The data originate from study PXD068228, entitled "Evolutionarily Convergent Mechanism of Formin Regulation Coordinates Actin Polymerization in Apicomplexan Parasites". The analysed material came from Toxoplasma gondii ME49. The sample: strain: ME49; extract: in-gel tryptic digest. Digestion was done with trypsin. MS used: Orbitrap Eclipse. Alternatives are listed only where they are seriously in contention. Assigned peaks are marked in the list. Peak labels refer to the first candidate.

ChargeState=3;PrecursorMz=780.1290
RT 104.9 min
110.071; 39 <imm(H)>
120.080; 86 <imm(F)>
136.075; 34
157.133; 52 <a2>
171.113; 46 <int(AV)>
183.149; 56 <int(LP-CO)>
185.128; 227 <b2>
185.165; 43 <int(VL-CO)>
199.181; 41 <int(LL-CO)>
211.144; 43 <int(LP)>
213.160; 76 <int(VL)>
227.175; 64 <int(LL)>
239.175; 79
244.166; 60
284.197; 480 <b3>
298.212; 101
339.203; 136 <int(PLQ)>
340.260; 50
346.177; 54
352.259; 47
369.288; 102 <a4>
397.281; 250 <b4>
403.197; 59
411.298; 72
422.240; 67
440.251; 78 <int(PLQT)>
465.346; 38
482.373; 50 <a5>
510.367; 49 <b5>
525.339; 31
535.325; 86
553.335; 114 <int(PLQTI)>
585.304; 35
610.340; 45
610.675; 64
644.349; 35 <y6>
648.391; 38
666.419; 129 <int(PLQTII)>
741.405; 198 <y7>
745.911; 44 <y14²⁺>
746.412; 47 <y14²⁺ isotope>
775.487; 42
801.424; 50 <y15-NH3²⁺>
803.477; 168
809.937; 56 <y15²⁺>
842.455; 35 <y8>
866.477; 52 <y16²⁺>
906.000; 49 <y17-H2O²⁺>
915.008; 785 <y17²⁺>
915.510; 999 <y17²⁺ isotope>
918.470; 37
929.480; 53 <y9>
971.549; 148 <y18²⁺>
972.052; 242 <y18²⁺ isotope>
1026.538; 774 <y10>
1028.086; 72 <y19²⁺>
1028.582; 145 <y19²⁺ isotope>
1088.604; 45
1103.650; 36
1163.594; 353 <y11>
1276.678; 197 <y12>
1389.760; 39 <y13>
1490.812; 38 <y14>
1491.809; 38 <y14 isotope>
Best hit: LAVLLPLQTIIHPSTPPPAGFR
Chance of being right: 99%
Mods: none
Monoisotopic mass: 2337.3573 Da
Mass error: +3.4 ppm
Matched intensity: 84%
Cleavages seen: 15 of 21
Observed mass: 2337.365 Da